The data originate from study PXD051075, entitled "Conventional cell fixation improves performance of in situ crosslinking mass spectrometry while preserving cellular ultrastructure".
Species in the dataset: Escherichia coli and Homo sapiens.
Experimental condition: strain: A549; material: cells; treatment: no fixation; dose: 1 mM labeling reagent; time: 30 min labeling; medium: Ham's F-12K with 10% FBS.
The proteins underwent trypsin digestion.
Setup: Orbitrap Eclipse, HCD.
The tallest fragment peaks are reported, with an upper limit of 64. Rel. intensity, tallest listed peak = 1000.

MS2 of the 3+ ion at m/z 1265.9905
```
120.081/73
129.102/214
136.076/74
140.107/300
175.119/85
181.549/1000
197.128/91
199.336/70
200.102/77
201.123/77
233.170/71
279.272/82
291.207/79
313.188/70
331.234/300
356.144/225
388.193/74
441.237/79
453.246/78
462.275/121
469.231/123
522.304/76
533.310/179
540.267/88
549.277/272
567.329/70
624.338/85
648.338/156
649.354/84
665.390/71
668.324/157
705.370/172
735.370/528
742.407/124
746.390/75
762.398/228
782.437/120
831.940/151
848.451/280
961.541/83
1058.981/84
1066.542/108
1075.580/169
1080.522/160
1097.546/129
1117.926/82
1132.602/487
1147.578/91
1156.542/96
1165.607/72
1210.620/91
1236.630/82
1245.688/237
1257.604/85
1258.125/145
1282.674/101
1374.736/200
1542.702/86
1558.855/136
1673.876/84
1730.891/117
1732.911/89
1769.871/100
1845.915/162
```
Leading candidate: QSKPVTTPEEIAQVATISANGDK[Propionyl]EIGNIISDAMK[Propionyl]K [0.85]
Modifications: propionylation on K23 and propionylation on K34
Calculated monoisotopic mass: 3794.9612 Da
Error: -3.0 ppm
Explained intensity: 58%
Cleavages seen: 18 of 34
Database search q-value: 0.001
Precursor neutral mass: 3794.950 Da
Fragment ions: {"331.234": "y(2)", "462.275": "y(3)", "533.310": "y(4)", "648.338": "y(5)", "735.370": "y(6)", "848.451": "y(7)", "961.541": "y(8)", "1075.580": "y(9)", "1132.602": "y(10)", "1245.688": "y(11)", "1374.736": "y(12)", "1558.855": "y(13)", "1673.876": "y(14)", "1730.891": "y(15)", "742.407": "b(7)", "1097.546": "b(10)", "549.277": "b(10)++", "1210.620": "b(11)", "705.370": "b(13)++", "129.102": "y(1)-H2O", "522.304": "b(5)-H2O", "624.338": "b(6)-NH3", "1080.522": "b(10)-NH3", "540.267": "b(10)-H2O++", "746.390": "b(14)-NH3++", "831.940": "b(16)-H2O++", "197.128": "internal PV", "200.102": "internal AQ", "201.123": "internal VT", "313.188": "internal SKP", "356.144": "internal PEE", "469.231": "internal PEEI", "668.324": "internal PEEIAQ"}